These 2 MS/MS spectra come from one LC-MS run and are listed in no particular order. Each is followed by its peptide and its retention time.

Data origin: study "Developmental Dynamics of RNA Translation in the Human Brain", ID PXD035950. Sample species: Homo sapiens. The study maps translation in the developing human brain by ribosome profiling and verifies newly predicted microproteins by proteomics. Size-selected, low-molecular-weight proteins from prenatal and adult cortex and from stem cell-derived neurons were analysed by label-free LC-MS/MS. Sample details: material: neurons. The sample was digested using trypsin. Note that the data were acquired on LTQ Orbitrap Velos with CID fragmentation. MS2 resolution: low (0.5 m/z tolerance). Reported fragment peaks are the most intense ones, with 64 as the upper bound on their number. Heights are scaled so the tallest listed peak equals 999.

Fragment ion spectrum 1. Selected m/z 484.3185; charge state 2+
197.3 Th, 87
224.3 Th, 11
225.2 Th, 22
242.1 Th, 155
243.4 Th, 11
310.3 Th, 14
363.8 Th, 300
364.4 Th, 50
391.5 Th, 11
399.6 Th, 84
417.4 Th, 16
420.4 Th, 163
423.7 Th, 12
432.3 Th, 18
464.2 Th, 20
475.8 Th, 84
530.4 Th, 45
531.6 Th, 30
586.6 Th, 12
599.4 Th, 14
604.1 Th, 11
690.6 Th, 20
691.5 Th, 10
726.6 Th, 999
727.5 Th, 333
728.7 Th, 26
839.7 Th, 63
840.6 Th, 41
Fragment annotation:
417.4,y3 +IER
530.4,y4 +I
726.6,y6 +PV
363.8,y6(2+)
839.7,y7 +I
242.1,b2 +KI
225.2,b2-NH3
420.4,b4-H2O or y7(2+)
727.5,y6 13C
840.6,y7 13C
Potential peptides:
1) KIPVIIER: almost certain
RT (min): 55.4

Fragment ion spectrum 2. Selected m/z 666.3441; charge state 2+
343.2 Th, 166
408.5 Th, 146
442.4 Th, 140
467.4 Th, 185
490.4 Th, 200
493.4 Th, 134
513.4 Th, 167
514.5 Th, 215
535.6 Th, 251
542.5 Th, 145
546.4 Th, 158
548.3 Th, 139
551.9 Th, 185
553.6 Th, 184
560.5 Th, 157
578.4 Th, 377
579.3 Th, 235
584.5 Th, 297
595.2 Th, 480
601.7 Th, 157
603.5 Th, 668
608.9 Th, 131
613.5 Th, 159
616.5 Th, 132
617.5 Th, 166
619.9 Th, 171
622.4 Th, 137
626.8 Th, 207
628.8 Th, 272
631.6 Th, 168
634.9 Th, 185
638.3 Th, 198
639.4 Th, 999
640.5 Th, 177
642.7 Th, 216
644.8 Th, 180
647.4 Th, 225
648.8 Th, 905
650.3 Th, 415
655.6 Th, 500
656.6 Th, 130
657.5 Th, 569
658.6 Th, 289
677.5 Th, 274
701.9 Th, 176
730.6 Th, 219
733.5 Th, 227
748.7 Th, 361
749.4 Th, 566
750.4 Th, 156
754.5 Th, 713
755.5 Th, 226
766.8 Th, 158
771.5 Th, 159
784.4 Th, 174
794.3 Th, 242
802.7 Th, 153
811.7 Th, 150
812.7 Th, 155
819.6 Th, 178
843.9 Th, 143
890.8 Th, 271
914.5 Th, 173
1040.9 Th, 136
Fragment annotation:
578.4,y7
677.5,y8 +V
748.7,y9 +A
819.6,y10 +A
890.8,y11 +A
343.2,b4
442.4,b5 +V
513.4,b6 +A
584.5,b7 +A
655.6,b8 +A
754.5,b9 +V
811.7,b10 +G
1040.9,b13 +TGA
657.5,precursor-H2O(2+)
656.6,b8 13C
755.5,b9 13C
Potential peptides:
1) AAEAVAAAVGTGATTA: almost certain
RT (min): 53.9